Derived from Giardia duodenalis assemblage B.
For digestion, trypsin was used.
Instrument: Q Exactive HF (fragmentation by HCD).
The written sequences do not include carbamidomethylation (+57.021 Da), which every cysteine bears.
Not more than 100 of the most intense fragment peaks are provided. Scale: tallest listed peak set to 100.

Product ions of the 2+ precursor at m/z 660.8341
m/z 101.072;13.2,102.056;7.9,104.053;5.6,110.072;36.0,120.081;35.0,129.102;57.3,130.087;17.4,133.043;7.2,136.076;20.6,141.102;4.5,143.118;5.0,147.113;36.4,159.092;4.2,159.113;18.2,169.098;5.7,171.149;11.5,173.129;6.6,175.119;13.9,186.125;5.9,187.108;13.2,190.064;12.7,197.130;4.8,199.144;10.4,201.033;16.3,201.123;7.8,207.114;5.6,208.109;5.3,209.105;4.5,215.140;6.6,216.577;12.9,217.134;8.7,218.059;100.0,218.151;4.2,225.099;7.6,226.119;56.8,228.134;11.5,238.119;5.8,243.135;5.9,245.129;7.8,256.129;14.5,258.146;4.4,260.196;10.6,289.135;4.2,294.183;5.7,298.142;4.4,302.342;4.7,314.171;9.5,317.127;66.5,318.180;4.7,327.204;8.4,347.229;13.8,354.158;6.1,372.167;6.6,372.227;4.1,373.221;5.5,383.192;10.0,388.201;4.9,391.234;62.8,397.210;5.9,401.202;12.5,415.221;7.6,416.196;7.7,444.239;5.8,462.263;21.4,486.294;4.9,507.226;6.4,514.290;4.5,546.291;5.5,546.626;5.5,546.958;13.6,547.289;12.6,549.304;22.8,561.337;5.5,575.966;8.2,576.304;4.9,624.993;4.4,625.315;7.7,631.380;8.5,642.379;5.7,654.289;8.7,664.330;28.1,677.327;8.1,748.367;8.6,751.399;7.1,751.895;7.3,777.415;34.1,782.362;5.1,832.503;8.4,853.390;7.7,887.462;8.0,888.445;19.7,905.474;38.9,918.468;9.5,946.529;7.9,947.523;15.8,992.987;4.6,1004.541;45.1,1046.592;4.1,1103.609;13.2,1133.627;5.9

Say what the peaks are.
147.113	y1 +K
294.183	y2 +F
391.234	y3 +P
549.304	y5 +SA
664.330	y6 +D
777.415	y7 +I
905.474	y8 +Q
1004.541	y9 +V
1103.609	y10 +V
218.059	b2 +GC
317.127	b3 +V
416.196	b4 +V
129.102	y1-H2O
130.087	y1-NH3
373.221	y3-H2O
887.462	y8-H2O
888.445	y8-NH3
444.239	y8-H2O++
190.064	a2
289.135	a3
388.201	a4
141.102	int(AP-CO)
169.098	int(AP)
171.149	int(VV-CO)
199.144	int(VV)
217.134	int(PF-CO)
228.134	int(VQ)
238.119	int(SAP-H2O)
245.129	int(PF)
256.129	int(SAP)
327.204	int(VVQ)
101.072	immonium Q
120.081	immonium F
133.043	immonium C(cam)

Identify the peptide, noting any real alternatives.
1. GCVVQIDSAPFK [99%]

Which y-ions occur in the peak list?
y1, y2, y3, y5, y6, y7, y8, y9 and y10.

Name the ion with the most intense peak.
The m/z 218.059 peak is b2, meaning the first 2 residues (GC), charge 1+.